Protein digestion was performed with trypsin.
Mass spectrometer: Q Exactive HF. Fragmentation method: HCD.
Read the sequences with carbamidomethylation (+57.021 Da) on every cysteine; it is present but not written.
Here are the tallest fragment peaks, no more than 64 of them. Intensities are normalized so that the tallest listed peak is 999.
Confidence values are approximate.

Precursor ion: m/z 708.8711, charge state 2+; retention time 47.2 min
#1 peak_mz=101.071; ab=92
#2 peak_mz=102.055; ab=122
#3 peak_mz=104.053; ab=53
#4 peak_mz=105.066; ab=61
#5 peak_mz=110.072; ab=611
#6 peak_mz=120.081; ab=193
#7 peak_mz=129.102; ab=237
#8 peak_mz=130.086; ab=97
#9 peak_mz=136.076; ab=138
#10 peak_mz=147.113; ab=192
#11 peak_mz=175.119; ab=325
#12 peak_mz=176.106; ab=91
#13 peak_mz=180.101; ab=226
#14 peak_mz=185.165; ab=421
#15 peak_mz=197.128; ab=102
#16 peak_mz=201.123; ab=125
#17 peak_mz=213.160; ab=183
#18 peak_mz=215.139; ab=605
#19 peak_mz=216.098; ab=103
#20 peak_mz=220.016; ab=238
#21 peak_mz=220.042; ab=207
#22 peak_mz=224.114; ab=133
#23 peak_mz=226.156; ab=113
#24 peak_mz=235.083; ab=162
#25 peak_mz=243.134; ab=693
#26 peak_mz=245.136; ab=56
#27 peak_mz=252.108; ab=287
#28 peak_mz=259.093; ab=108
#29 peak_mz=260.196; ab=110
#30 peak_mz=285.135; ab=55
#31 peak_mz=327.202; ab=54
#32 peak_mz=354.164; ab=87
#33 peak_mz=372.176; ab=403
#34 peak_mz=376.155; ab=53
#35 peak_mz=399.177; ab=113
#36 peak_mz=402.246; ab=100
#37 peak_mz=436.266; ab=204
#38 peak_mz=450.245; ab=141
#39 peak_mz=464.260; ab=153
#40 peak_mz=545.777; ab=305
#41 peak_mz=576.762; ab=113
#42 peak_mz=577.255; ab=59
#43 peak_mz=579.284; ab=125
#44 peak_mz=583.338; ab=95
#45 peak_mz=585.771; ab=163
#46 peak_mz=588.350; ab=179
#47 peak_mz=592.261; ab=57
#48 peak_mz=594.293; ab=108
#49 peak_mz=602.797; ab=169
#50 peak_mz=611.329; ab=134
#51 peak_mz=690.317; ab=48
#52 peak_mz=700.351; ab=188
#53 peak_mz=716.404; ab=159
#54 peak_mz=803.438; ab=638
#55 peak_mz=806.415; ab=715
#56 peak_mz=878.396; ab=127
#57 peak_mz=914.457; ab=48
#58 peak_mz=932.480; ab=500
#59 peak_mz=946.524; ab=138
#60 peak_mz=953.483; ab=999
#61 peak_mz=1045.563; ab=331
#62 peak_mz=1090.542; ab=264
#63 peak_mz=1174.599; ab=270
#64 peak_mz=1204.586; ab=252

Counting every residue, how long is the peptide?
It contains 12 residues.

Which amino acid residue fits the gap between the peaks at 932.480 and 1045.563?
Spacing 113.083 -> leucine or isoleucine (L/I), residue mass 113.084.

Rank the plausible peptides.
LEELESQSVNLR
Estimated probability: 99%

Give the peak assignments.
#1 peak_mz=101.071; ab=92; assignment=imm Q
#2 peak_mz=102.055; ab=122; assignment=imm E
#3 peak_mz=104.053; ab=53; assignment=none
#4 peak_mz=105.066; ab=61; assignment=none
#5 peak_mz=110.072; ab=611; assignment=none
#6 peak_mz=120.081; ab=193; assignment=none
#7 peak_mz=129.102; ab=237; assignment=none
#8 peak_mz=130.086; ab=97; assignment=none
#9 peak_mz=136.076; ab=138; assignment=none
#10 peak_mz=147.113; ab=192; assignment=none
#11 peak_mz=175.119; ab=325; assignment=y1
#12 peak_mz=176.106; ab=91; assignment=none
#13 peak_mz=180.101; ab=226; assignment=none
#14 peak_mz=185.165; ab=421; assignment=none
#15 peak_mz=197.128; ab=102; assignment=none
#16 peak_mz=201.123; ab=125; assignment=none
#17 peak_mz=213.160; ab=183; assignment=none
#18 peak_mz=215.139; ab=605; assignment=a2
#19 peak_mz=216.098; ab=103; assignment=none
#20 peak_mz=220.016; ab=238; assignment=none
#21 peak_mz=220.042; ab=207; assignment=none
#22 peak_mz=224.114; ab=133; assignment=none
#23 peak_mz=226.156; ab=113; assignment=none
#24 peak_mz=235.083; ab=162; assignment=none
#25 peak_mz=243.134; ab=693; assignment=b2
#26 peak_mz=245.136; ab=56; assignment=none
#27 peak_mz=252.108; ab=287; assignment=none
#28 peak_mz=259.093; ab=108; assignment=none
#29 peak_mz=260.196; ab=110; assignment=none
#30 peak_mz=285.135; ab=55; assignment=none
#31 peak_mz=327.202; ab=54; assignment=none
#32 peak_mz=354.164; ab=87; assignment=b3-H2O
#33 peak_mz=372.176; ab=403; assignment=b3
#34 peak_mz=376.155; ab=53; assignment=none
#35 peak_mz=399.177; ab=113; assignment=none
#36 peak_mz=402.246; ab=100; assignment=y3
#37 peak_mz=436.266; ab=204; assignment=none
#38 peak_mz=450.245; ab=141; assignment=none
#39 peak_mz=464.260; ab=153; assignment=none
#40 peak_mz=545.777; ab=305; assignment=none
#41 peak_mz=576.762; ab=113; assignment=none
#42 peak_mz=577.255; ab=59; assignment=none
#43 peak_mz=579.284; ab=125; assignment=none
#44 peak_mz=583.338; ab=95; assignment=none
#45 peak_mz=585.771; ab=163; assignment=none
#46 peak_mz=588.350; ab=179; assignment=y5
#47 peak_mz=592.261; ab=57; assignment=none
#48 peak_mz=594.293; ab=108; assignment=none
#49 peak_mz=602.797; ab=169; assignment=none
#50 peak_mz=611.329; ab=134; assignment=none
#51 peak_mz=690.317; ab=48; assignment=none
#52 peak_mz=700.351; ab=188; assignment=precursor-NH3^2+
#53 peak_mz=716.404; ab=159; assignment=y6
#54 peak_mz=803.438; ab=638; assignment=y7
#55 peak_mz=806.415; ab=715; assignment=none
#56 peak_mz=878.396; ab=127; assignment=none
#57 peak_mz=914.457; ab=48; assignment=none
#58 peak_mz=932.480; ab=500; assignment=y8
#59 peak_mz=946.524; ab=138; assignment=none
#60 peak_mz=953.483; ab=999; assignment=none
#61 peak_mz=1045.563; ab=331; assignment=y9
#62 peak_mz=1090.542; ab=264; assignment=none
#63 peak_mz=1174.599; ab=270; assignment=y10
#64 peak_mz=1204.586; ab=252; assignment=none
Probable second peptide in the scan: LVNHFVQEFQR/2 at m/z 708.87, with b2 213.16, b3 327.20, y3 450.25, b4 464.26, y4 579.28, b5 611.33, y6 806.42, y7 953.48, y8 1090.54, y9 1204.59